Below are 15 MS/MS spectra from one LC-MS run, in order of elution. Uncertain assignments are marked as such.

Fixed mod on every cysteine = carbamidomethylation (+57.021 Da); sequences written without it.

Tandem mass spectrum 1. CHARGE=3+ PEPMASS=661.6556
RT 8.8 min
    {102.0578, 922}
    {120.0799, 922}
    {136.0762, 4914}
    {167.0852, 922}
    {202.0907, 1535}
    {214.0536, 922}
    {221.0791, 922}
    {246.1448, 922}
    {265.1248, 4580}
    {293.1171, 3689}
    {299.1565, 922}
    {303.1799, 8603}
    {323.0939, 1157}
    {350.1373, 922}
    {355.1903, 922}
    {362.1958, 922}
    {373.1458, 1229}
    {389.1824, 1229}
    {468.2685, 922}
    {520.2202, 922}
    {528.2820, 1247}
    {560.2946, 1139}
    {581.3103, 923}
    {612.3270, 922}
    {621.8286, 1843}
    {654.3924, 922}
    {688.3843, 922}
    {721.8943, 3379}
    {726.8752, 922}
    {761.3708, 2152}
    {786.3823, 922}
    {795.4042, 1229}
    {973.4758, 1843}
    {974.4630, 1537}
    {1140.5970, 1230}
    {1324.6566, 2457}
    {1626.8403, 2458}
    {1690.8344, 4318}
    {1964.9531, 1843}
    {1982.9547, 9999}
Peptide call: YETM[+15.9949]TVLRPDITEDQR (confidence 90%)
Mass error: +1.7 ppm
Bonds covered: 7 of 15
Labelled peaks: 303.1799 (y2) | 761.3708 (y6) | 973.4758 (y8) | 621.8286 (y10(2+)) | 721.8943 (y12(2+)) | 795.4042 (y13(2+)) | 1690.8344 (y14) | 293.1171 (b2) | 265.1248 (y4-18(2+)) | 786.3823 (y13-18(2+)) | 1982.9547 (parent) | 350.1373 (internal-TM[+15.9949]T) | 136.0762 (immonium Y)

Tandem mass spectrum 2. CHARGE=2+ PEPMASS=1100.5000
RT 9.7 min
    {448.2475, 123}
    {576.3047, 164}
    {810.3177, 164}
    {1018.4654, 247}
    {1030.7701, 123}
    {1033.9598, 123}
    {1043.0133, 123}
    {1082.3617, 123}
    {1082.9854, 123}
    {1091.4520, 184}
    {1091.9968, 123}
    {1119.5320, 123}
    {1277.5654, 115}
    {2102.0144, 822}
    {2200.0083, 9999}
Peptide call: RSNS[+79.9663]AVDIASTPTEDQPGFK (confidence 40%); else RS[+79.9663]NSAVDIASTPTEDQPGFK (confidence 35%); else RSNSAVDIAS[+79.9663]TPTEDQPGFK (confidence 10%)
Too few site-determining ions to place the modification firmly.
Labelled peaks, taking the likeliest candidate: 448.2475 (y4) | 576.3047 (y5) | 1018.4654 (y9) | 1277.5654 (y12)

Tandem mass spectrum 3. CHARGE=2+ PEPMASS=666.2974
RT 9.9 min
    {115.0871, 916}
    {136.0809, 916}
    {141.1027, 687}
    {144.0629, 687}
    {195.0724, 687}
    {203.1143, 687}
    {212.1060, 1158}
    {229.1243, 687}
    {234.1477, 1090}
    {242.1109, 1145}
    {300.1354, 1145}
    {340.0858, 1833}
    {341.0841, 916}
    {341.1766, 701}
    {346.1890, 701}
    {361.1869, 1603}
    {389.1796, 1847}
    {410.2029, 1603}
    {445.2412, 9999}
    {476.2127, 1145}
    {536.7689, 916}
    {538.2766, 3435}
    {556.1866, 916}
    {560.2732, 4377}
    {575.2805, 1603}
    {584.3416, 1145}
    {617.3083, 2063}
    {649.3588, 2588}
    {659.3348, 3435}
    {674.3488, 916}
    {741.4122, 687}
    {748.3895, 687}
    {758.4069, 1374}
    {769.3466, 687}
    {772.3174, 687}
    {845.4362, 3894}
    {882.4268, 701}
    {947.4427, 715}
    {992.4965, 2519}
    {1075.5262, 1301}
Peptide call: SAT[+79.9663]FSVVDPNSK (confidence 85%); else S[+79.9663]ATFSVVDPNSK (confidence 15%)
Too few site-determining ions to place the modification firmly.
Mass error: -0.3 ppm
Bonds covered: 7 of 11
Labelled peaks, taking the likeliest candidate: 234.1477 (y2) | 445.2412 (y4) | 560.2732 (y5) | 659.3348 (y6) | 758.4069 (y7) | 845.4362 (y8) | 992.4965 (y9) | 340.0858 (b3) | 772.3174 (b7) | 1075.5262 (y10-98) | 538.2766 (y10-98(2+)) | 242.1109 (b3-98) | 389.1796 (b4-98) | 476.2127 (b5-98) | 556.1866 (b5-18) | 575.2805 (b6-98) | 674.3488 (b7-98) | 617.3083 (parent-98(2+))

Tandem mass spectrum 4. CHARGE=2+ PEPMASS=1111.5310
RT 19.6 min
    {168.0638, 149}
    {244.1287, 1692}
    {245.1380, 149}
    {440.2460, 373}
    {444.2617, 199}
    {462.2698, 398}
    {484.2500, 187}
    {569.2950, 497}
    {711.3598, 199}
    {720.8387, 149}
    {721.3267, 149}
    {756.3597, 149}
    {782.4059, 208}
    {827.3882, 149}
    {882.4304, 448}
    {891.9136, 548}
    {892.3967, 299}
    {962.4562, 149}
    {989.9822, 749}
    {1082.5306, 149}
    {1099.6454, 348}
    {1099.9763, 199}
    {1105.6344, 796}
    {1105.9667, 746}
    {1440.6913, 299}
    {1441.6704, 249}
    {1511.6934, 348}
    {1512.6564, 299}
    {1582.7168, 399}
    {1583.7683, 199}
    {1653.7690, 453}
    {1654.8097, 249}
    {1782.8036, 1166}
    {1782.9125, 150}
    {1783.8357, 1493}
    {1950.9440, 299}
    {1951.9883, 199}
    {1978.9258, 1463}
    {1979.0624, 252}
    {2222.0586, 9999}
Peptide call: IERPVGDDAETDAAAAAEPVPGA (confidence 90%)
Mass error: -1.1 ppm
Bonds covered: 8 of 22
Labelled peaks: 244.1287 (y3) | 440.2460 (y5) | 569.2950 (y6) | 711.3598 (y8) | 782.4059 (y9) | 882.4304 (b8) | 1082.5306 (b10) | 720.8387 (b14(2+)) | 1511.6934 (b15) | 756.3597 (b15(2+)) | 1582.7168 (b16) | 1653.7690 (b17) | 827.3882 (b17(2+)) | 1782.8036 (b18) | 891.9136 (b18(2+)) | 1978.9258 (b20) | 989.9822 (b20(2+)) | 1950.9440 (a20) | 2222.0586 (parent)

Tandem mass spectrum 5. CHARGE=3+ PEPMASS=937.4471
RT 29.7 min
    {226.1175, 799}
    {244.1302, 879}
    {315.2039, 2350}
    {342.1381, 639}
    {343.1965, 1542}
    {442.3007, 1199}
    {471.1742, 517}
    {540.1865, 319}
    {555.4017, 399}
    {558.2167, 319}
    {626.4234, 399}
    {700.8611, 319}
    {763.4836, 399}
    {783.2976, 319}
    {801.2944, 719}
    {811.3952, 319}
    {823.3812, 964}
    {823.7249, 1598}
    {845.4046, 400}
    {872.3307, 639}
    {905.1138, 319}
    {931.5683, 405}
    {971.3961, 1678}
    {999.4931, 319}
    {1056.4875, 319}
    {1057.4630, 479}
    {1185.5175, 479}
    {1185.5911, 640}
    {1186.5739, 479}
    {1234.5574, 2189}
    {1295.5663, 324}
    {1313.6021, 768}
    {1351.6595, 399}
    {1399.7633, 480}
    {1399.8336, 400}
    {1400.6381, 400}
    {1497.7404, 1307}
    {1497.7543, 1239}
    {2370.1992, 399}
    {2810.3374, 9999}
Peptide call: VSGVPEDESQDAVPSSQS[+79.9663]PAHAIPVVK (confidence 60%); else VSGVPEDESQDAVPSS[+79.9663]QSPAHAIPVVK (confidence 15%); else VSGVPEDESQDAVPS[+79.9663]SQSPAHAIPVVK (confidence 10%)
Too few site-determining ions to place the modification firmly.
Labelled peaks, taking the likeliest candidate: 442.3007 (y4) | 626.4234 (y6) | 763.4836 (y7) | 931.5683 (y9) | 700.8611 (y13(2+)) | 1497.7404 (y14) | 999.4931 (y19(2+)) | 1234.5574 (y23(2+)) | 244.1302 (b3) | 343.1965 (b4) | 1313.6021 (b13) | 1399.7633 (y14-98) | 2370.1992 (y23-98) | 1185.5911 (y23-98(2+)) | 226.1175 (b3-18) | 1295.5663 (b13-18) | 315.2039 (a4) | 2810.3374 (parent) | 471.1742 (internal-PEDE)

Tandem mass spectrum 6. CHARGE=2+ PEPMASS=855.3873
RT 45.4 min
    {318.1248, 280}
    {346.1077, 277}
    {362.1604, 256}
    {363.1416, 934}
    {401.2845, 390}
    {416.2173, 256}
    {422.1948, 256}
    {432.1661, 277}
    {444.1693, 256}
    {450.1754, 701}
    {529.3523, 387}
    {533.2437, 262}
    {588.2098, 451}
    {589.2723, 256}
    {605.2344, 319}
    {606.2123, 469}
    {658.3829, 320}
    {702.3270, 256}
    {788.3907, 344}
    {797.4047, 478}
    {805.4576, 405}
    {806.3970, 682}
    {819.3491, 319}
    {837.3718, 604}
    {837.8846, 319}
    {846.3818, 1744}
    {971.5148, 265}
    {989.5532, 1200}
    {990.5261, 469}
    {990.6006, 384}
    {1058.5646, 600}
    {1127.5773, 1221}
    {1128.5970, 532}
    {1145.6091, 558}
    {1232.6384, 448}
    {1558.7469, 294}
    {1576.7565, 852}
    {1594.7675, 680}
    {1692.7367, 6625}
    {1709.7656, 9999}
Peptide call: QNHSSS[+79.9663]PSFEQLIR (confidence 80%); else QNHSS[+79.9663]SPSFEQLIR (confidence 15%)
Too few site-determining ions to place the modification firmly.
Labelled peaks, taking the likeliest candidate: 401.2845 (y3) | 529.3523 (y4) | 658.3829 (y5) | 805.4576 (y6) | 989.5532 (y8) | 971.5148 (y8-18) | 1058.5646 (y9-98) | 1145.6091 (y10-98) | 1232.6384 (y11-98) | 362.1604 (b3-18) | 363.1416 (b3-17) | 450.1754 (b4-17) | 806.3970 (parent-98(2+)) | 846.3818 (parent-18(2+)) | 1709.7656 (parent)

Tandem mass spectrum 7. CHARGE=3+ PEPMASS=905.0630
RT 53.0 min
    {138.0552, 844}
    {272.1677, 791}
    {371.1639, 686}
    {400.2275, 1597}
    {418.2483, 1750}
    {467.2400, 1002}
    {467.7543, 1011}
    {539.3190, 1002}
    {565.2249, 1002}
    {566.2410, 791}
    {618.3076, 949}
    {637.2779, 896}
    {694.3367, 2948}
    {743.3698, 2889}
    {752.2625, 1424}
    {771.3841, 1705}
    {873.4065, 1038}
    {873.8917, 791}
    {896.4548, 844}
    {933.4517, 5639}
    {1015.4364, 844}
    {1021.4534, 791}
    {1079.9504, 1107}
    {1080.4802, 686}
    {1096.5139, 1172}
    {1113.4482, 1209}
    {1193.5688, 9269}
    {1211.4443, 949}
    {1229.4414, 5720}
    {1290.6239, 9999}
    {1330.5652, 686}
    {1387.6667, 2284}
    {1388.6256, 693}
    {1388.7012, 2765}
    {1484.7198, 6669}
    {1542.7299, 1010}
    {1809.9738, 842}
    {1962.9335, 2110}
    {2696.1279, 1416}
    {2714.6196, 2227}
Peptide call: GASS[+79.9663]PSNASEGFGPPPPYPGSDESTLK (confidence 60%); else GAS[+79.9663]SPSNASEGFGPPPPYPGSDESTLK (confidence 15%); else GASSPS[+79.9663]NASEGFGPPPPYPGSDESTLK (confidence 15%)
Too few site-determining ions to place the modification firmly.
Labelled peaks, taking the likeliest candidate: 933.4517 (y9) | 1096.5139 (y10) | 1193.5688 (y11) | 1290.6239 (y12) | 1387.6667 (y13) | 694.3367 (y13(2+)) | 1484.7198 (y14) | 771.3841 (y15(2+)) | 873.4065 (y17(2+)) | 752.2625 (b8) | 1229.4414 (b13) | 1211.4443 (b13-18)

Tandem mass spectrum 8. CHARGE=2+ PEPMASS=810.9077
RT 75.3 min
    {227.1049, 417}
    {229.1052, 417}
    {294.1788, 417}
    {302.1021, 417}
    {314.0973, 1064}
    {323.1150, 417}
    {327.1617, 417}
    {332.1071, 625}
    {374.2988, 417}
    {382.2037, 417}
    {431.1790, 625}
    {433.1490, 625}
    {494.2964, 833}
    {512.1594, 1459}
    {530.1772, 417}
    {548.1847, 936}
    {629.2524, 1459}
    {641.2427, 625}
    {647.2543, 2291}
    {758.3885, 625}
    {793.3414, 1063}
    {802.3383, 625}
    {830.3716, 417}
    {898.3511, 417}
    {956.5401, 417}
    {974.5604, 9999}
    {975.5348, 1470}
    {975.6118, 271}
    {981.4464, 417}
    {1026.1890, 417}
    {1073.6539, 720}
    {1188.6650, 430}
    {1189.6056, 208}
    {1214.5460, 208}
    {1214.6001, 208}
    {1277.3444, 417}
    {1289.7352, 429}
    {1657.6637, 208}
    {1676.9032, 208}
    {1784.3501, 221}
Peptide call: DSETDVPVGGAVSLFK (confidence 90%)
Mass error: -2.1 ppm
Bonds covered: 7 of 15
Labelled peaks: 294.1788 (y2) | 494.2964 (y4) | 974.5604 (y10) | 1073.6539 (y11) | 1188.6650 (y12) | 1289.7352 (y13) | 332.1071 (b3) | 433.1490 (b4) | 548.1847 (b5) | 647.2543 (b6) | 1214.5460 (b13) | 956.5401 (y10-18) | 314.0973 (b3-18) | 530.1772 (b5-18) | 629.2524 (b6-18)

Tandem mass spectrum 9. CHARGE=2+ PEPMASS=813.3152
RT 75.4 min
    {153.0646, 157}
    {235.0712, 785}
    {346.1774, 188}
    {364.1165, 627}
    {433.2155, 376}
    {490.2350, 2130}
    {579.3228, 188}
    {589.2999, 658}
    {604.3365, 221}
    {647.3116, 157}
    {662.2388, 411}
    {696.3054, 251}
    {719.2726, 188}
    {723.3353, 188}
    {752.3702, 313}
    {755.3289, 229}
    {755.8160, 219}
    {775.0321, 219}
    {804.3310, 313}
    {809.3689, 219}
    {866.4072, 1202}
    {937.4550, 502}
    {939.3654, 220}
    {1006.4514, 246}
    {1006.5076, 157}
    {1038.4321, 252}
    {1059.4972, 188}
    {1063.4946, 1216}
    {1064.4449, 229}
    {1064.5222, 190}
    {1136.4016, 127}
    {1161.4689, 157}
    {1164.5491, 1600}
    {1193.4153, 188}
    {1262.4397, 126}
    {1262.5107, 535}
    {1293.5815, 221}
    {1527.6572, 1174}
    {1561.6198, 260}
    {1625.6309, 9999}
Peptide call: M[+15.9949]SETGS[+79.9663]AGGYVGSNGR (confidence 99%)
Mass error: -1.9 ppm
Bonds covered: 10 of 15
Labelled peaks: 346.1774 (y3) | 433.2155 (y4) | 490.2350 (y5) | 589.2999 (y6) | 752.3702 (y7) | 866.4072 (y9) | 937.4550 (y10) | 1161.4689 (y12) | 1262.5107 (y13) | 235.0712 (b2) | 364.1165 (b3) | 1136.4016 (b11) | 1193.4153 (b12) | 1006.4514 (y11-98) | 1063.4946 (y12-98) | 1164.5491 (y13-98) | 1293.5815 (y14-98) | 662.2388 (b7-98) | 719.2726 (b8-98) | 939.3654 (b10-98) | 1038.4321 (b11-98) | 1262.4397 (b13-18) | 1625.6309 (parent)

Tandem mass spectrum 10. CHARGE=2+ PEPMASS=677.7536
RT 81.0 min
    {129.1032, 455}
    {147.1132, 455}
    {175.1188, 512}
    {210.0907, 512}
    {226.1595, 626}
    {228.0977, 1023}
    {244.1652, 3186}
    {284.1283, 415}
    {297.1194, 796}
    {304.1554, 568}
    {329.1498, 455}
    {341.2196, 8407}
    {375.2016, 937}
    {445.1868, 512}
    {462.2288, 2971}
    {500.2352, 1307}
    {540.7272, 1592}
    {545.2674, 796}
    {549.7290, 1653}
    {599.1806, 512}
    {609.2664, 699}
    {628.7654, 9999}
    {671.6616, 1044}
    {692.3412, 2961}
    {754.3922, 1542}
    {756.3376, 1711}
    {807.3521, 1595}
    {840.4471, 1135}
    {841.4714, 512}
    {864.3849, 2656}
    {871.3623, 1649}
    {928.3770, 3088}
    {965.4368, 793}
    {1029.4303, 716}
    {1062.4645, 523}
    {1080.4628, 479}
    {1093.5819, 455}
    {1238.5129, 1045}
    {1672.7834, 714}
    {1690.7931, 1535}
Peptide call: SAS[+79.9663]TGDFM[+15.9949]SAER (confidence 85%); else S[+79.9663]ASTGDFM[+15.9949]SAER (confidence 10%)
Too few site-determining ions to place the modification firmly.
Mass error: +1.4 ppm
Bonds covered: 8 of 11
Labelled peaks, taking the likeliest candidate: 175.1188 (y1) | 375.2016 (y3) | 462.2288 (y4) | 609.2664 (y5) | 756.3376 (y6) | 871.3623 (y7) | 928.3770 (y8) | 1029.4303 (y9) | 599.1806 (b6) | 545.2674 (y5-64) | 692.3412 (y6-64) | 864.3849 (y8-64) | 965.4368 (y9-64) | 549.7290 (y10-98(2+)) | 228.0977 (b3-98) | 329.1498 (b4-98) | 628.7654 (parent-98(2+))

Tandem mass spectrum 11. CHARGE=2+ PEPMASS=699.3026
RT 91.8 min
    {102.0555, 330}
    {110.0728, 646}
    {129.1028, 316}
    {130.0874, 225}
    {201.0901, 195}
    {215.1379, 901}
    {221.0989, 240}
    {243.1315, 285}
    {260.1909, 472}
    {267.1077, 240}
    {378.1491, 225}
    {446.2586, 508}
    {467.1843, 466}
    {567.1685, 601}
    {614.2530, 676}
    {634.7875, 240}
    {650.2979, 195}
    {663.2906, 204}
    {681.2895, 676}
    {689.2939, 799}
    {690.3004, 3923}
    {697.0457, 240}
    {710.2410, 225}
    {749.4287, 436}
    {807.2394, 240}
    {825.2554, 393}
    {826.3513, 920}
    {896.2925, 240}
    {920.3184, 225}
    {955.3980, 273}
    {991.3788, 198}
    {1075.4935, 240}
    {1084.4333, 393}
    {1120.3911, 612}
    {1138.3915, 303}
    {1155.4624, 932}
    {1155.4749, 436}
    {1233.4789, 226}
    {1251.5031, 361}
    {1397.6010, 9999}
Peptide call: ELAEEHY[+79.9663]GELK (confidence 99%)
Mass error: -0.4 ppm
Bonds covered: 9 of 10
Labelled peaks: 446.2586 (y4) | 689.2939 (y5) | 826.3513 (y6) | 955.3980 (y7) | 1084.4333 (y8) | 1155.4749 (y9) | 634.7875 (y10(2+)) | 243.1315 (b2) | 1138.3915 (b9) | 1251.5031 (b10) | 129.1028 (y1-18) | 130.0874 (y1-17) | 1120.3911 (b9-18) | 1233.4789 (b10-18) | 102.0555 (a1) | 215.1379 (a2) | 690.3004 (parent-18(2+)) | 1397.6010 (parent) | 110.0728 (immonium H)

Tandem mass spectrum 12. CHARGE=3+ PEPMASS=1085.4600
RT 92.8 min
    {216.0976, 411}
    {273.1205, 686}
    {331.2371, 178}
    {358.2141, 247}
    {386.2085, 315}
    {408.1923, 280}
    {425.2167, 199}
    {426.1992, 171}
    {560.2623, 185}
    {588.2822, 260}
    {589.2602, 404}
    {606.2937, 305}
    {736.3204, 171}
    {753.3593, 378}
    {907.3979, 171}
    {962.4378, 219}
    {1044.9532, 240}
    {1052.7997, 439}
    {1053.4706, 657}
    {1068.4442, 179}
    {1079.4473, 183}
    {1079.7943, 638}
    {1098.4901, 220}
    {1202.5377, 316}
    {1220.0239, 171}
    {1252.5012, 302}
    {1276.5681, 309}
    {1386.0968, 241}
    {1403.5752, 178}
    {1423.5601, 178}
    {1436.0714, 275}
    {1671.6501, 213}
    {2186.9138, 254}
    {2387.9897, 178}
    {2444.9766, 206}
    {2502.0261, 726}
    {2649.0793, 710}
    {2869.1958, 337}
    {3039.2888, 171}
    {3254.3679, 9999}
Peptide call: SQGLGYFGGSNPFEAATM[+15.9949]GS[+79.9663]THEQDEEALK (confidence 45%); else SQGLGYFGGSNPFEAATM[+15.9949]GST[+79.9663]HEQDEEALK (confidence 30%); else SQGLGYFGGSNPFEAAT[+79.9663]M[+15.9949]GSTHEQDEEALK (confidence 15%)
Too few site-determining ions to place the modification firmly.
Labelled peaks, taking the likeliest candidate: 331.2371 (y3) | 1098.4901 (y9) | 1423.5601 (y12) | 1671.6501 (y14) | 2186.9138 (y19) | 2387.9897 (y21) | 2444.9766 (y22) | 2502.0261 (y23) | 2649.0793 (y24) | 2869.1958 (y26) | 3039.2888 (y28) | 216.0976 (b2) | 273.1205 (b3) | 386.2085 (b4) | 606.2937 (b6) | 753.3593 (b7) | 408.1923 (y7-17(2+)) | 1044.9532 (y19-98(2+)) | 1202.5377 (y23-98(2+)) | 1386.0968 (y26-98(2+)) | 425.2167 (b5-18) | 426.1992 (b5-17) | 588.2822 (b6-18) | 589.2602 (b6-17) | 736.3204 (b7-17) | 1052.7997 (parent-98(3+)) | 1079.4473 (parent-18(3+)) | 1079.7943 (parent-17(3+)) | 3254.3679 (parent)

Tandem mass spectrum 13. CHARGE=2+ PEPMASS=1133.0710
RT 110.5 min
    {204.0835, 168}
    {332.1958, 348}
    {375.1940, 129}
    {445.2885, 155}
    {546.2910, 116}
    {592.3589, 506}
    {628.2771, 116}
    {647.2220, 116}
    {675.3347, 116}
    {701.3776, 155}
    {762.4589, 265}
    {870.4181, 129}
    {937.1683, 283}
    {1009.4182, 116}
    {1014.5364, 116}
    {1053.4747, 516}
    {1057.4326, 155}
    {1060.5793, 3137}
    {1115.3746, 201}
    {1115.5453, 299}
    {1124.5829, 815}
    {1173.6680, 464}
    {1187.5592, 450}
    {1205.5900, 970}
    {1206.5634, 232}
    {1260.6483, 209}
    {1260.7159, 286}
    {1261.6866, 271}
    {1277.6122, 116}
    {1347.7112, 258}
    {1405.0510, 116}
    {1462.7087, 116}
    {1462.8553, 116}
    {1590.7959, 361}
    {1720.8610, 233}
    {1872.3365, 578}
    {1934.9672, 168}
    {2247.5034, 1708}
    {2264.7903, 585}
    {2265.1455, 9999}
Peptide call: LLDGFEENSSLPSNGLFLGGAK (confidence 90%)
Mass error: -2.2 ppm
Bonds covered: 8 of 21
Labelled peaks: 332.1958 (y4) | 762.4589 (y8) | 1060.5793 (y11) | 1173.6680 (y12) | 1260.7159 (y13) | 1347.7112 (y14) | 1590.7959 (y16) | 546.2910 (b5) | 675.3347 (b6) | 1205.5900 (b11) | 1187.5592 (b11-18) | 2265.1455 (parent)

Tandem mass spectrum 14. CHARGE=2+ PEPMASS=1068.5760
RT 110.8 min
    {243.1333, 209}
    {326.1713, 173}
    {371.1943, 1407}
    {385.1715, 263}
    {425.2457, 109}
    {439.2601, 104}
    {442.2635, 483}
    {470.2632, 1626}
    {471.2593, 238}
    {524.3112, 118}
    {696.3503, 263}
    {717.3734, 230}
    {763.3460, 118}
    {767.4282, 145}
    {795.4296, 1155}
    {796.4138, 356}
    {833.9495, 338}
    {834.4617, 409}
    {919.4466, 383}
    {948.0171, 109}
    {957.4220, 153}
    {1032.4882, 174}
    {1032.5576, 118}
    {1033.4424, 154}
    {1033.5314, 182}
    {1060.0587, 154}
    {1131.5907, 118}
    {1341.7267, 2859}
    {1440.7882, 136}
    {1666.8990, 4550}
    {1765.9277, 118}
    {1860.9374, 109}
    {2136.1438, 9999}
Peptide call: IEQVPEVPLVLSDGAEAIEK (confidence 90%)
Mass error: +0.6 ppm
Bonds covered: 8 of 19
Labelled peaks: 717.3734 (y7) | 919.4466 (y9) | 1131.5907 (y11) | 1341.7267 (y13) | 1440.7882 (y14) | 1666.8990 (y16) | 833.9495 (y16(2+)) | 1765.9277 (y17) | 243.1333 (b2) | 371.1943 (b3) | 470.2632 (b4) | 696.3503 (b6) | 795.4296 (b7) | 442.2635 (y4-18) | 767.4282 (a7) | 1060.0587 (parent-17(2+)) | 2136.1438 (parent) | 326.1713 (internal-VPE)

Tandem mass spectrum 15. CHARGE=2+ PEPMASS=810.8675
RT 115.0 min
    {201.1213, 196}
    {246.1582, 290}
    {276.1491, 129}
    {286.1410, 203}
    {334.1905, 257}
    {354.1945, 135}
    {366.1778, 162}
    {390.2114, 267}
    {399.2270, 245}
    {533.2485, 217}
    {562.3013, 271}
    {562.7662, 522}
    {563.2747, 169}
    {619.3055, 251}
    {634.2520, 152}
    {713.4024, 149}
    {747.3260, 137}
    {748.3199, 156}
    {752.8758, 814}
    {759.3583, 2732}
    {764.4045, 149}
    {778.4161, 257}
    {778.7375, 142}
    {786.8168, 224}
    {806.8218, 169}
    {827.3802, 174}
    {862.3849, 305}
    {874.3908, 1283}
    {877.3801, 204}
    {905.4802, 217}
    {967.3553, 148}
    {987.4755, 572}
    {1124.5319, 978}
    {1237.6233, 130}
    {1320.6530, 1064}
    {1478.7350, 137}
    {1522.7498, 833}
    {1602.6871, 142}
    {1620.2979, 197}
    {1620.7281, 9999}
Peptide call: T[+79.9663]TTIHIDPETGEAR (confidence 40%); else TTT[+79.9663]IHIDPETGEAR (confidence 35%); else TT[+79.9663]TIHIDPETGEAR (confidence 15%)
Too few site-determining ions to place the modification firmly.
Labelled peaks, taking the likeliest candidate: 246.1582 (y2) | 759.3583 (y7) | 874.3908 (y8) | 987.4755 (y9) | 1124.5319 (y10) | 562.7662 (y10(2+)) | 1237.6233 (y11) | 619.3055 (y11(2+)) | 634.2520 (b5) | 862.3849 (b7) | 1320.6530 (y12-18) | 286.1410 (b3-98) | 399.2270 (b4-98) | 764.4045 (b7-98) | 1620.7281 (parent) | 366.1778 (internal-HID)

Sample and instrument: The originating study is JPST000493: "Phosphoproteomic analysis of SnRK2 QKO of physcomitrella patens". Conditions of this sample: organism: Physcomitrella patens. Proteolysis was carried out with trypsin. Mass spectrometer used: TripleTOF 5600.